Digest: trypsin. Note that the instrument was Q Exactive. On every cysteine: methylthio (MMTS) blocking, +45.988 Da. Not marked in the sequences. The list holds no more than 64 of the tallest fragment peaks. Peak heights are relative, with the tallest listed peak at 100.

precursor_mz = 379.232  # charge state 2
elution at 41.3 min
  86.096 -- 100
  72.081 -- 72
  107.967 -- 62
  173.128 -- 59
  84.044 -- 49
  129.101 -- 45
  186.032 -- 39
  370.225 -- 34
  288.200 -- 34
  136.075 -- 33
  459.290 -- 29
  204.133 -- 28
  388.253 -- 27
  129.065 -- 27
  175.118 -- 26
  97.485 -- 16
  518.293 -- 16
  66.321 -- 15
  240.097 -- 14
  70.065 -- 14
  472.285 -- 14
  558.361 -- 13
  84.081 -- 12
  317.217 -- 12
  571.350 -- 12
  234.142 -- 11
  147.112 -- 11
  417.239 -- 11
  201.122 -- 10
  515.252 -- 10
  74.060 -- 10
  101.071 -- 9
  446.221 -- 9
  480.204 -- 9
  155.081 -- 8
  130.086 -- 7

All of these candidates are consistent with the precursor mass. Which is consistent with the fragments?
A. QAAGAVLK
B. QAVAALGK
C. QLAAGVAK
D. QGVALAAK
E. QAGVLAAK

B, i.e. QAVAALGK. For the b and y ions, the match counts are 2 for A, 6 for B, 2 for C, 1 for D and 2 for E.

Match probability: 0.99
Ion assignments: 72.08 Imm-V | 84.04 Imm-Q-NH3 | 84.08 Imm-K-NH3 | 86.10 Imm-L/I | 101.07 a1 | 129.10 y1-H2O | 130.09 y1-NH3 | 147.11 y1 | 204.13 y2 | 317.22 y3 | 370.23 prec-H2O^2 | 388.25 y4 | 459.29 y5 | 558.36 y6